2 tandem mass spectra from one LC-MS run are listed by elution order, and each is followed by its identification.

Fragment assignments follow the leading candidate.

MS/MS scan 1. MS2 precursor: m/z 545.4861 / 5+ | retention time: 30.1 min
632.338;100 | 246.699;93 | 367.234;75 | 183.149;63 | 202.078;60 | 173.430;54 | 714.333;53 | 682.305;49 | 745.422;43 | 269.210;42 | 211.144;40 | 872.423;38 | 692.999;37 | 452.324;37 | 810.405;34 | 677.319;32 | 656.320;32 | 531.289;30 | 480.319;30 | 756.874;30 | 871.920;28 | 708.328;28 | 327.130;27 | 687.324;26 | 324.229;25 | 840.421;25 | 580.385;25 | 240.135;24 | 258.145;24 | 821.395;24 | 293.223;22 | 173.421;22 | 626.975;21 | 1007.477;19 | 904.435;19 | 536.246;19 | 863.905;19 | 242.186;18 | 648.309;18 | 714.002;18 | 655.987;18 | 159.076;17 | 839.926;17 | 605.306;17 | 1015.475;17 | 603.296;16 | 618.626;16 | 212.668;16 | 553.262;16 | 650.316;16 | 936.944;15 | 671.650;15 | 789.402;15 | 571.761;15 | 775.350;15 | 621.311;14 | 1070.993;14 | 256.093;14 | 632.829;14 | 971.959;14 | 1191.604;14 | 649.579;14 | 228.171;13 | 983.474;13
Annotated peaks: 553.262 [y4]; 682.305 [y5 +E]; 810.405 [y6 +K]; 536.246 [y8++ +NM(ox)]; 571.761 [y9++ +A]; 756.874 [y12++ +KEL]; 821.395 [y13++ +E]; 871.920 [y14++ +T]; 971.959 [y16++ +AE]; 648.309 [y16+++]; 1015.475 [y17++ +S]; 677.319 [y17+++]; 242.186 [b2 +IK]; 452.324 [b4 +PL]; 258.145 [y2-H2O]; 1007.477 [y8-CH4SO]; 1191.604 [y10-CH4SO]; 839.926 [y14-CH4SO++]; 983.474 [y17-CH4SO++]; 1070.993 [y18-NH3++]; 324.229 [PLL internal]; 840.421 [y14-CH4SO++ isotope]; 872.423 [y14++ isotope]
Proposed sequence: IKPLLQSAETEKELANM(ox)KENYEK with an M+1 precursor
Estimated confidence: 0.99
Mods: oxidation on M17
Calculated monoisotopic mass: 2721.3895 Da
Order not shown by the fragments: I1-K2, P3-L4, L5-Q6, A8-E9, K12-L14, N16-M17, N20-K23

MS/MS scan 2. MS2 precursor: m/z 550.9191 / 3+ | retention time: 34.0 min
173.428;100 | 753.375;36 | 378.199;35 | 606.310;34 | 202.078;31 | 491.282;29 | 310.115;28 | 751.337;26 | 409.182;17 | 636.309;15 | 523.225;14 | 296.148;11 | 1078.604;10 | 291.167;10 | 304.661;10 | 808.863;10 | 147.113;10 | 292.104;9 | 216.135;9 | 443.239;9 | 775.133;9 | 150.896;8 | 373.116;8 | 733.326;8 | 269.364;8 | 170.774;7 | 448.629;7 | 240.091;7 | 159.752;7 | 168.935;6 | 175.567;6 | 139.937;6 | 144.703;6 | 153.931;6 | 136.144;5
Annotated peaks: 147.113 [y1 +K]; 291.167 [y3 +GS]; 378.199 [y4 +S]; 491.282 [y5 +I]; 606.310 [y6 +D]; 753.375 [y7 +F]; 310.115 [b3 +GDH]; 409.182 [b4 +V]; 523.225 [b5 +N]; 636.309 [b6 +L]; 751.337 [b7 +D]; 216.135 [y2-H2O]; 292.104 [b3-H2O]; 733.326 [b7-H2O]
Proposed sequence: GDHVNLDM(ox)FDISGSK
Estimated confidence: 0.99
Mods: oxidation on M8
Calculated monoisotopic mass: 1649.7355 Da
Mass error: -0.0 ppm
Source protein: Calcium-transporting ATPase (atp2a1l, A0A1S3NFL1)
Organism: Salmo salar
Order not shown by the fragments: G1-H3, G13-S14

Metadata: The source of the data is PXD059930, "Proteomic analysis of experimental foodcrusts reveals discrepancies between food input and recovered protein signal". Digestion enzyme: trypsin. Note that the data were acquired on Orbitrap Fusion with HCD fragmentation.